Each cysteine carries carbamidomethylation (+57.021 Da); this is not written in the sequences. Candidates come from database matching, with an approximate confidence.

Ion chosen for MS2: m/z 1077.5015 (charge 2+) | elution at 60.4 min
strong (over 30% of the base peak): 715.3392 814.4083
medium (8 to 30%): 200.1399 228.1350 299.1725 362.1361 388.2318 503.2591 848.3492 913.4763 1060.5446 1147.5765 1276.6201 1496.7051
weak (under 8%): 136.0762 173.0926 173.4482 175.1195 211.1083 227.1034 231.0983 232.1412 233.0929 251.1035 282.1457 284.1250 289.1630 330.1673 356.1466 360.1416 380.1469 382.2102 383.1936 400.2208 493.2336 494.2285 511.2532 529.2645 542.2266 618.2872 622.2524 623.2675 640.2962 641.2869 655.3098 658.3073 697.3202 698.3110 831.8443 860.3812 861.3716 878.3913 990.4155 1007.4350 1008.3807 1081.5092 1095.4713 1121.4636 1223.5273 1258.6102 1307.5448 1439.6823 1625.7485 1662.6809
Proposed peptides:
#1 TLANEEGYESFVVPDDVGGR (75%)
Observed mass: 2152.988 Da
What each peak is: 136.0762 -> immonium Y, 175.1195 -> y1, 232.1412 -> y2, 289.1630 -> y3, 299.1725 -> int(LAN), 362.1361 -> int(YES-H2O), 380.1469 -> int(YES), 382.2102 -> b4-H2O, 383.1936 -> b4-NH3, 388.2318 -> y4, 400.2208 -> b4, 503.2591 -> y5, 511.2532 -> b5-H2O, 529.2645 -> b5, 618.2872 -> y6, 640.2962 -> b6-H2O, 658.3073 -> b6, 697.3202 -> b7-H2O, 814.4083 -> y8, 860.3812 -> b8-H2O, 861.3716 -> b8-NH3, 878.3913 -> b8, 913.4763 -> y9, 990.4155 -> b9-NH3, 1007.4350 -> b9, 1060.5446 -> y10, 1147.5765 -> y11, 1223.5273 -> b11-H2O, 1258.6102 -> y12-H2O, 1276.6201 -> y12, 1439.6823 -> b13, 1496.7051 -> y14, 1625.7485 -> y15

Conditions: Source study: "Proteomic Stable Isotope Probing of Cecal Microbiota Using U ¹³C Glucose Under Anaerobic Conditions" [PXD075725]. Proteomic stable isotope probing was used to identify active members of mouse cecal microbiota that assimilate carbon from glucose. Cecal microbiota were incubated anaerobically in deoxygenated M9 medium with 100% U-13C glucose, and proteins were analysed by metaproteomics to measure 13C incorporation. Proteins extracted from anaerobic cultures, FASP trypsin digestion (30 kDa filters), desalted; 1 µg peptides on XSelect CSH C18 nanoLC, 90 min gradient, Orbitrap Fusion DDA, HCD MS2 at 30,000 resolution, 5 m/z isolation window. Sample details: organism: mouse cecal microbiota; treatment: 100% U-13C glucose labelling; medium: deoxygenated M9 medium with 0.3 g/L sodium thioglycolate; setting: anaerobic incubation. Digestion of the proteins employed trypsin. The spectra come from Orbitrap Fusion Lumos, and fragmentation was by HCD.